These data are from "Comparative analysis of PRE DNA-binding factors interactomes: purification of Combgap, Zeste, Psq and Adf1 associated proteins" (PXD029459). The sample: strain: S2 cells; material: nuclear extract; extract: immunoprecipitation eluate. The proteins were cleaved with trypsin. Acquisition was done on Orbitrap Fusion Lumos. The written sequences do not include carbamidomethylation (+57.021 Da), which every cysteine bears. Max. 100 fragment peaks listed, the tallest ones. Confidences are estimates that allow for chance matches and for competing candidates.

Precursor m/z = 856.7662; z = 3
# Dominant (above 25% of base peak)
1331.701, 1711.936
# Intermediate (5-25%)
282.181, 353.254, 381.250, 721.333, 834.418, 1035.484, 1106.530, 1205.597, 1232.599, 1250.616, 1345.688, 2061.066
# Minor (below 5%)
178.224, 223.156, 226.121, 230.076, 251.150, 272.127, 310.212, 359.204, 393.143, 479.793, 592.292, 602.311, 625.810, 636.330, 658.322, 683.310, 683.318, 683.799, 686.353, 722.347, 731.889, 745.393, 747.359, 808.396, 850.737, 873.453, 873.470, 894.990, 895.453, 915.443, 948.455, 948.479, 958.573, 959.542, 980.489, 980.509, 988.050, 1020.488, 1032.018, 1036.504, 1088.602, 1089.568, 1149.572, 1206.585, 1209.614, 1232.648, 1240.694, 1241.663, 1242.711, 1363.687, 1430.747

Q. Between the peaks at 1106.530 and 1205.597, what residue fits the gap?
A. The spacing of 99.067 matches valine (V), whose residue mass is 99.068.

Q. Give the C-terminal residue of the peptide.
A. The residue is arginine (R).

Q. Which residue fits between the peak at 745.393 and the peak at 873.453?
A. They sit 128.060 apart, and that matches glutamine (Q) (residue mass 128.059).

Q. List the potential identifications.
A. HLPPNSVQFETLVASNIEGCVTR (0.99)

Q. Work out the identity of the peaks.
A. y10 (1106.530), y9 (1035.484), b12-H2O (1345.688), b11-H2O (1232.599), y11 (1205.597), y6 (721.333), b11 (1250.616), y7 (834.418), y5 (592.292), b7 (745.393), y8 (948.455), b11 2+ (625.810), b8 (873.453), b10 (1149.572), b18-NH3 2+ (980.489), b12 (1363.687), a2 (223.156), b2 (251.150), b13 2+ (731.889)

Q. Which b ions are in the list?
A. b2, b7, b8, b10, b11, b12 and b13.